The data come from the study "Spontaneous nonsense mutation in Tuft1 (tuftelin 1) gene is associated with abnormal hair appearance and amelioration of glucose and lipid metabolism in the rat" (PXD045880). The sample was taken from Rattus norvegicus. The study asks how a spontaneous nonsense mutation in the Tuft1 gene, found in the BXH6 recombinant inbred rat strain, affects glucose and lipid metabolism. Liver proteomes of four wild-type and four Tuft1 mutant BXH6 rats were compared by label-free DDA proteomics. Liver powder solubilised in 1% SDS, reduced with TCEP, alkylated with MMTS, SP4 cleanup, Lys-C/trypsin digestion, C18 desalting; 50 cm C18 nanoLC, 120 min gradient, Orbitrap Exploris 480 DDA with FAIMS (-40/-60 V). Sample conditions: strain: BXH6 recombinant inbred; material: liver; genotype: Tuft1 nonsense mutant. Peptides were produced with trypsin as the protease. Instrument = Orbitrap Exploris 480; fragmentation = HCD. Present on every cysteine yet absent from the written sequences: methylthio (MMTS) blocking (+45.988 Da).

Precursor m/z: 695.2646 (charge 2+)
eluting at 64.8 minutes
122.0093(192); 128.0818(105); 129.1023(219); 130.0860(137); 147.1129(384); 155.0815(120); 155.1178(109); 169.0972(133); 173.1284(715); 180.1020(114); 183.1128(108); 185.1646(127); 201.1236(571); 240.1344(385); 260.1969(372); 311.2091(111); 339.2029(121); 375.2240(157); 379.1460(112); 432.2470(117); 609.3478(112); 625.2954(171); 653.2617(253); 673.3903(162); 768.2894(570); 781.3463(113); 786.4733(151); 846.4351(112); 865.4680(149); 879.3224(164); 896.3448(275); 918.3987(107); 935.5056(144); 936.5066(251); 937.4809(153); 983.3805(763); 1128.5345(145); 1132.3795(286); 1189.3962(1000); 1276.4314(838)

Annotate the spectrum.
1189.3962 [y10], 1276.4314 [y11], 983.3805 [y8], 173.1284 [a2], 201.1236 [b2], 768.2894 [y6], 240.1344 [b3-H2O], 147.1129 [y1], 260.1969 [y2], 1132.3795 [y9], 896.3448 [y7], 653.2617 [y5], 129.1023 [y1-H2O], 879.3224 [y7-NH3], 375.2240 [y3], 130.0860 [y1-NH3], 183.1128 [b2-H2O]

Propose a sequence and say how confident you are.
LSGCSQDCEDLK, 99%